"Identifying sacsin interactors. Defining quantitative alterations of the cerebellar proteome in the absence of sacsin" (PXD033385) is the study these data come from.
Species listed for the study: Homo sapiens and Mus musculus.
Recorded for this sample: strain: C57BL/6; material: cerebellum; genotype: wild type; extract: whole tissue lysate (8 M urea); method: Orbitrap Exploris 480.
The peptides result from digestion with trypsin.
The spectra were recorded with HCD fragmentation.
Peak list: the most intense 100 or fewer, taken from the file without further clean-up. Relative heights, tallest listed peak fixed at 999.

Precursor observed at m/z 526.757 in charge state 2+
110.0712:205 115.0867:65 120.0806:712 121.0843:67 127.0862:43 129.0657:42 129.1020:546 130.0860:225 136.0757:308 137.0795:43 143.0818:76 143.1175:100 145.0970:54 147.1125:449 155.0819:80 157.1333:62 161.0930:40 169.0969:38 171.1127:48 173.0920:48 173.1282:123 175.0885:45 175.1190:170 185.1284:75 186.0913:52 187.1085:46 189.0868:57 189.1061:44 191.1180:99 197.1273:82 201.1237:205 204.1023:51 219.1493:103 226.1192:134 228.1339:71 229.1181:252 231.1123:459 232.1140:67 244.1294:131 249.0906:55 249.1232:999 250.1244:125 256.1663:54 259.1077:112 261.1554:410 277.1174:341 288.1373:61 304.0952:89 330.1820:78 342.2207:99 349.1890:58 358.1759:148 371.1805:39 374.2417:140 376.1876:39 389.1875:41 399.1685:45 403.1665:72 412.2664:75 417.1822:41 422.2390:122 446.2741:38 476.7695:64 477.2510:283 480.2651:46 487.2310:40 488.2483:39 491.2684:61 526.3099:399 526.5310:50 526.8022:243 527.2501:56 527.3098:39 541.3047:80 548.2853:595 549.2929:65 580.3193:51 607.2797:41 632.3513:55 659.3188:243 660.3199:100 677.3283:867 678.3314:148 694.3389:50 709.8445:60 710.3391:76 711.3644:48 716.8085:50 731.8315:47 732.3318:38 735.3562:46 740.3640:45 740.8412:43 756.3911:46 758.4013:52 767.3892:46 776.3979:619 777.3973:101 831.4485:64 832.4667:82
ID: EFVEACLNK [0.99]
Molecular formula: C46H73N11O15S; Calculated mass: 1051.5008 Da; Explained intensity: 60%; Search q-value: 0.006; Stretches of unproven order: E1-F2
Assignments:
ion	m/z
y1	147.1125
y2	261.1554
y3	374.2417
y4	477.2510
y5	548.2853
y6	677.3283
y7	776.3979
b2	277.1174
b3	376.1876
y1-H2O	129.1020
y1-NH3	130.0860
y2-NH3	244.1294
y6-H2O	659.3188
b2-H2O	259.1077
b3-H2O	358.1759
a2	249.1232
int. VE-CO	201.1237
int. LN	228.1339
int. VE	229.1181
int. ACL	288.1373
int. EAC	304.0952
int. VEAC	403.1665
int. EACL	417.1822
imm F	120.0806
imm F isotope	121.0843
a2 isotope	250.1244
y5 isotope	549.2929
y6-H2O isotope	660.3199
y6 isotope	678.3314
y7 isotope	777.3973